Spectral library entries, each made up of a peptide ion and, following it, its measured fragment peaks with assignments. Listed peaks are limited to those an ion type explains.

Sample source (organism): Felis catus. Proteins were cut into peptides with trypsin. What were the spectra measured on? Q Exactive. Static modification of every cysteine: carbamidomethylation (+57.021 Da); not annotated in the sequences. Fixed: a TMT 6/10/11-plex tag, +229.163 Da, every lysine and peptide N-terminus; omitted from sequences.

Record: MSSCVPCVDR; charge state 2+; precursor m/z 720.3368
112.087	112	Imm-R-NH3
133.043	90	Imm-C(cam)
158.093	98	y1-NH3
175.119	993	y1
230.095	115	internal PC-CO
230.170	999	cleaved tag
258.091	221	internal PC
273.119	69	y2-NH3
333.216	142	a1
357.159	122	internal CVP
361.210	217	b1
448.242	90	b2
472.185	128	internal PCVD
535.274	86	b3
629.271	241	y5-NH3
646.300	154	y5
667.311	157	a4
695.306	418	b4
745.366	63	y6
766.376	166	a5
794.373	374	b5
992.430	58	y8
1079.461	188	y9
Certainty: near certain, 99%

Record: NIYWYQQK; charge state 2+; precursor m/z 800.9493
136.076	139	Imm-Y
230.171	999	cleaved tag
316.218	61	a1
344.214	221	b1
376.277	163	y1
429.303	78	a2
457.296	125	b2
504.337	81	y2
620.362	139	b3
632.390	61	y3
795.456	106	y4
806.435	63	b4
1144.580	69	y6
Certainty: near certain, 99%